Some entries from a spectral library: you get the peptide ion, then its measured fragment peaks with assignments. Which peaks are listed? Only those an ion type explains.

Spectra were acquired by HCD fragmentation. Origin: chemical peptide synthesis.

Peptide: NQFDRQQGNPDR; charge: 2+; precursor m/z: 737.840
```text
    158.092 34 = y1-NH3
    175.119 759 = y1
    226.081 80 = b2-NH3
    243.107 120 = b2
    370.170 189 = y3-NH3
    387.201 183 = y3
    390.176 34 = b3
    484.214 41 = y4-NH3
    485.744 773 = y8^2+
    558.263 119 = y5
    661.304 66 = b5
    686.320 93 = y6
    728.834 140 = parent-H2O^2+
    729.331 999 = parent-NH3^2+
    796.371 67 = y7-H2O
    814.374 107 = y7
    974.437 38 = b8
    1068.473 73 = y9-NH3
    1071.452 71 = b9-NH3
    1088.488 214 = b9
    1215.546 177 = y10-NH3
    1283.536 53 = b11-NH3
    1300.563 502 = b11
```
Confidence: 99%